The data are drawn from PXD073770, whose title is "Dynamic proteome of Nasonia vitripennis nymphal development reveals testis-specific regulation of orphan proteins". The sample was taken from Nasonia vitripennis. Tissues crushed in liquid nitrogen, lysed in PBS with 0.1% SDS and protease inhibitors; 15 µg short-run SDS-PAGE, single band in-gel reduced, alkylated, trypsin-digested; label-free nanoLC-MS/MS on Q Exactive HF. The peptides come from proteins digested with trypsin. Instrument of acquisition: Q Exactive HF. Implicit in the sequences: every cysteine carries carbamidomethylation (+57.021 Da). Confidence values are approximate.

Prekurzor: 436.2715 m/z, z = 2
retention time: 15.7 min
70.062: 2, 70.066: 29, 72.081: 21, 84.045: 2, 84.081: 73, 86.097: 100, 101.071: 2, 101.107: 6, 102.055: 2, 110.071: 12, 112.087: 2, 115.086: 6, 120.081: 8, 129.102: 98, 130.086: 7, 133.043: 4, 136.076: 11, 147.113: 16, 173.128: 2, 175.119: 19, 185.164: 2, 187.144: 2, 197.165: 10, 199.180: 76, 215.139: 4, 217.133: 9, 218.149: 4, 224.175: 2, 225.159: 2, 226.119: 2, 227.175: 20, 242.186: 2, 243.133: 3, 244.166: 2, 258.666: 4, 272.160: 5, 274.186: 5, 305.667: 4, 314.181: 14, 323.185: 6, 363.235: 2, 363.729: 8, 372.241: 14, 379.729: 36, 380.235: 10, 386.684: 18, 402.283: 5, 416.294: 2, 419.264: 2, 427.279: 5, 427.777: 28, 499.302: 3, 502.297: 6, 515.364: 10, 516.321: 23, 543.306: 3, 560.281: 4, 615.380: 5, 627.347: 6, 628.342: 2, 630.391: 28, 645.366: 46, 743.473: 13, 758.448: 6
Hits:
1. LLENKVR [0.99]
Molecular formula: C38H70N12O11; Monoisotopic mass: 870.5287 Da; Error: -0.3 ppm; Order taken from the database: none
Peak identities: 72.08 imm(V), 84.05 imm(E-H2O), 84.08 imm(K-NH3), 86.10 imm(L/I), 101.11 imm(K), 102.06 imm(E), 112.09 imm(R-NH3), 175.12 y1, 199.18 a2, 215.14 internal LE-CO, 227.18 b2, 243.13 internal LE, 258.67 y4++, 274.19 y2, 314.18 y5-H2O++, 323.19 y5++, 379.73 y6++, 402.28 y3, 499.30 y4-NH3, 516.32 y4, 628.34 y5-NH3, 645.37 y5, 758.45 y6
Another precursor seems to contribute: KLDVLRK (2+), giving 147.11 y1, 242.19 b2, 416.29 y3, 515.36 y4, 630.39 y5, 743.47 y6